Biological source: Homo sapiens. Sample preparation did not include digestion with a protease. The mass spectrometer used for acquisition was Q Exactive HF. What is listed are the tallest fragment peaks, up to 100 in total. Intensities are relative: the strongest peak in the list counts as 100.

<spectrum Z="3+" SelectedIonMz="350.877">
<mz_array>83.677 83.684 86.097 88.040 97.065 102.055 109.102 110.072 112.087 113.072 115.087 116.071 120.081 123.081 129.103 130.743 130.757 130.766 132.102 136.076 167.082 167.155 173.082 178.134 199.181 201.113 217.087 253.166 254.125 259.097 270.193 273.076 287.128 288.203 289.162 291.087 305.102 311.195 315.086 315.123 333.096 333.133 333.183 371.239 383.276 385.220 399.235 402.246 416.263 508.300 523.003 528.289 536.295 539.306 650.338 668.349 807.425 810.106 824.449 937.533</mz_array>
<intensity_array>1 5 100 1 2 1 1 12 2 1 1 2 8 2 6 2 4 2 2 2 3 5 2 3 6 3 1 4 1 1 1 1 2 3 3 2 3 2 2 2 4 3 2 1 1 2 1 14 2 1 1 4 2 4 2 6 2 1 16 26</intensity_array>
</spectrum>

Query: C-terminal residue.
The residue is leucine or isoleucine (L/I).

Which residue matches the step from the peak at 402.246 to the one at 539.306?
The gap comes to 137.060. The residue that fits is histidine (H), residue mass 137.059.

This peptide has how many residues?
The peptide is 8 residues long.

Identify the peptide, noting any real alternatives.
#1 LLREHNRL [high, 99%]

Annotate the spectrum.
86.097: imm L/I, 102.055: imm E, 110.072: imm H, 112.087: imm R-NH3, 132.102: y1, 199.181: a2, 270.193: y2-H2O, 288.203: y2, 383.276: b3, 385.220: y3-NH3, 399.235: LRE internal, 402.246: y3, 536.295: LREH internal, 539.306: y4, 650.338: y5-H2O, 668.349: y5, 807.425: y6-NH3, 824.449: y6, 937.533: y7

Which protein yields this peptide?
Myeloperoxidase (MPO, P05164), residues 419 to 426.